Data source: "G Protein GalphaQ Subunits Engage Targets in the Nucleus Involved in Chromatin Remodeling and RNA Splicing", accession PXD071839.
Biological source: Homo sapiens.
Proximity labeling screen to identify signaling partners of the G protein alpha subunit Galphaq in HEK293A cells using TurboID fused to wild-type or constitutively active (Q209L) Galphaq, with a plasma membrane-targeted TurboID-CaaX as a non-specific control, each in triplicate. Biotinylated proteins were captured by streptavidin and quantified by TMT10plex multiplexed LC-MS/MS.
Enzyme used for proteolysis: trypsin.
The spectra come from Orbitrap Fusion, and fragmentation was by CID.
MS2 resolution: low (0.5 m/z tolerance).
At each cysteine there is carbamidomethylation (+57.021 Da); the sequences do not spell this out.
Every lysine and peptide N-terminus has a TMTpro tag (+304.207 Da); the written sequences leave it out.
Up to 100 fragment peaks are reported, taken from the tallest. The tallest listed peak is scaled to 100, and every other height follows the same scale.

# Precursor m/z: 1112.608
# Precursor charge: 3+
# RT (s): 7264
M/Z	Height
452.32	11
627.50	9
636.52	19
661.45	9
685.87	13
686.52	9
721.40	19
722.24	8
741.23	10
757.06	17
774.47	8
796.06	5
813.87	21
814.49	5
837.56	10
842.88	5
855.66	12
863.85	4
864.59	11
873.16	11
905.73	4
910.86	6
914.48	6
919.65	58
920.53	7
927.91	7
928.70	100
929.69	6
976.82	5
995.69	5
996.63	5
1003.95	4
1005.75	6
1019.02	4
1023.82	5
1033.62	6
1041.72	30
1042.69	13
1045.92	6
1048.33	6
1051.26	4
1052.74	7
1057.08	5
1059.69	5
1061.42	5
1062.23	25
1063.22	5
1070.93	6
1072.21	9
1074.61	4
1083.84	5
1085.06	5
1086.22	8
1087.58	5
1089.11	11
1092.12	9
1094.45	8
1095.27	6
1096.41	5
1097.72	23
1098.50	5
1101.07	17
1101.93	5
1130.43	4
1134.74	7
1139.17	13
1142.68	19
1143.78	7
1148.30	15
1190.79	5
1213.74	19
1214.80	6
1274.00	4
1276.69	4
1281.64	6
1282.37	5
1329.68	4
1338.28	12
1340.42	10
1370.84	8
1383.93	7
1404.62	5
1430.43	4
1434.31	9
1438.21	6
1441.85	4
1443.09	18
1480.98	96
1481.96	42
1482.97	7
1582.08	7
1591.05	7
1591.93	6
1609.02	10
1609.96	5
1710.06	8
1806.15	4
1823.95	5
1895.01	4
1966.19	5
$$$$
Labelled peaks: 928.70 b15++, 1480.98 y15, 919.65 b15-H2O++, 1481.96 y15 M+1, 1041.72 y10, 1062.23 b18++, 1097.72 b19++, 813.87 b13++, 636.52 b3 or b9++, 721.40 b11++, 1142.68 y11, 1213.74 y12, 1443.09 y29++, 757.06 b12++, 1148.30 b20++, 685.87 b10++, 1139.17 b20-H2O++, 1042.69 y10 M+1, 1338.28 b24++, 864.59 b14++, 452.32 b1, 837.56 b5, 1609.02 y16, 741.23 y15++, 661.45 y6, 774.47 y7, 1710.06 y17, 1370.84 b10, 1134.74 b8, 1143.78 y11 M+1, 1383.93 y14, 1033.62 b7, 1214.80 y12 M+1, 1281.64 b23++, 1966.19 y20, 1823.95 y18, 1895.01 y19, 1441.85 b11
Leading candidate: FPSNSPVTHVAANTQPGLATPAVITVTANR
How sure: 0.99
Elemental formula: C141[13C]7H240N40[15N]2O45; Monoisotopic mass: 3334.7958 Da; Bond coverage: 16 of 29; From protein: Lipopolysaccharide-responsive and beige-like anchor protein (LRBA, P50851); Location: 2514-2543; Observed mass: 3334.802 Da; Stretches of unproven order: P2-S5, P6-V7, H9-V10, G17-L18, P21-V23, T25-R30